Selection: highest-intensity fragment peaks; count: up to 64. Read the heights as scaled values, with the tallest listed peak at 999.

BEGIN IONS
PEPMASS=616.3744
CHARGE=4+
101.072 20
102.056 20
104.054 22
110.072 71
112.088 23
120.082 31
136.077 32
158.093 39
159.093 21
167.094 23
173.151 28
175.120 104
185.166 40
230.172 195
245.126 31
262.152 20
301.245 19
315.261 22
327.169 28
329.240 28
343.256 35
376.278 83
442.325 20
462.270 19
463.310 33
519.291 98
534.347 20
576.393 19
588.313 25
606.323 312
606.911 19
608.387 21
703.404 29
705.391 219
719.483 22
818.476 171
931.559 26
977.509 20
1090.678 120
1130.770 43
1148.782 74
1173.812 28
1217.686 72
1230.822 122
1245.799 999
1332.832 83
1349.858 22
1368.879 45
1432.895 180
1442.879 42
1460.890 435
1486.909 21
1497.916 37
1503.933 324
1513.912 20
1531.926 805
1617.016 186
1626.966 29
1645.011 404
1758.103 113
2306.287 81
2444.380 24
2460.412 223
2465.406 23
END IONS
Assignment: [TMT6plex]-K[TMT6plex]K[TMT6plex]WDSQAILVSGTVSR
Estimated probability: 99%
Other contenders: -
Modified residues: a TMT 6/10/11-plex tag on the N-terminus, a TMT 6/10/11-plex tag on K1 and a TMT 6/10/11-plex tag on K2
Elemental formula: C102[13C]12H191N26[15N]3O30
Explained intensity: 77%
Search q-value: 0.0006
Protein match: Hypothetical lipoprotein (H16_B2304, Q0JYT8)
Residues: 71-86
Protein's organism: Cupriavidus necator
Precursor neutral mass: 2461.468 Da
Peak assignments: 175.120 = y1 +R, 262.152 = y2 +S, 462.270 = y4 +TV, 519.291 = y5 +G, 606.323 = y6 +S, 705.391 = y7 +V, 818.476 = y8 +L, 931.559 = y9 +I, 1217.686 = y12 +SQA, 1130.770 = b3 +[TMT6plex]-K[TMT6plex]K[TMT6plex]W, 1245.799 = b4 +D, 1332.832 = b5 +S, 1460.890 = b6 +Q, 1531.926 = b7 +A, 1645.011 = b8 +I, 1758.103 = b9 +L, 158.093 = y1-NH3, 245.126 = y2-NH3, 588.313 = y6-H2O, 1442.879 = b6-H2O, 1513.912 = b7-H2O, 1432.895 = a6, 1503.933 = a7, 1617.016 = a8, 101.072 = imm Q, 112.088 = imm R-NH3, 159.093 = imm W, 230.172 = cleaved tag

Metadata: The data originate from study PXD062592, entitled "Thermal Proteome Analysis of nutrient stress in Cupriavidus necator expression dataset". Sampled organism(s): Cupriavidus necator H16. Recorded for this sample: strain: H16; material: cells. Cleaved with trypsin. Tandem mass spectra were obtained on Q Exactive. Processing: isotope clusters collapsed and converted to charge 1; other peaks left as measured.